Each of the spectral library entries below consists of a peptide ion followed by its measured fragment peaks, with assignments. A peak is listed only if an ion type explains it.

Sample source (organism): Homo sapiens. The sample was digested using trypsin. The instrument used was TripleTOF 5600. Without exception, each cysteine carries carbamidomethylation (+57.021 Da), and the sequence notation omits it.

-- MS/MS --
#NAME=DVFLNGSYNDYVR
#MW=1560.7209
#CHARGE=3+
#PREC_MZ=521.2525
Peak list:
86.098, 33 imm. L/I
120.083, 35 imm. F
136.078, 61 imm. Y
215.105, 50 b2
274.189, 38 y2
362.167, 22 b3
437.243, 39 y3
534.273, 12 y4-H2O
535.242, 11 y4-NH3
552.275, 39 y4
649.295, 41 y5-NH3
666.312, 100 y5
674.332, 11 y11²⁺
733.338, 16 b7
829.380, 68 y6
955.426, 13 y8-H2O
1070.459, 22 y9-NH3
Confidence: 90%

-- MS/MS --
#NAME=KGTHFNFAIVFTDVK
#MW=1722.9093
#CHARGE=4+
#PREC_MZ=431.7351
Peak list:
86.099, 30 imm. L/I
120.084, 60 imm. F
130.088, 9 y1-NH3
246.185, 39 y2
249.127, 10 FT internal
262.123, 7 FN internal
334.668, 7 b6-NH3²⁺
343.175, 19 b6²⁺
343.199, 7 y3-H2O
361.212, 21 y3
364.152, 21 FTD internal
416.713, 42 b7²⁺
424.240, 9 b4
444.240, 9 y4-H2O
452.232, 82 b8²⁺
462.255, 49 y4
508.775, 46 b9²⁺
558.308, 14 b10²⁺
591.304, 10 y5-H2O
609.325, 77 y5
685.355, 25 b6
690.377, 5 y6-H2O
708.401, 43 y6
815.384, 11 b7-NH3
832.423, 24 b7
885.450, 6 b8-H2O
886.420, 9 b8-NH3
903.448, 100 b8
1016.521, 15 b9
Confidence: 99%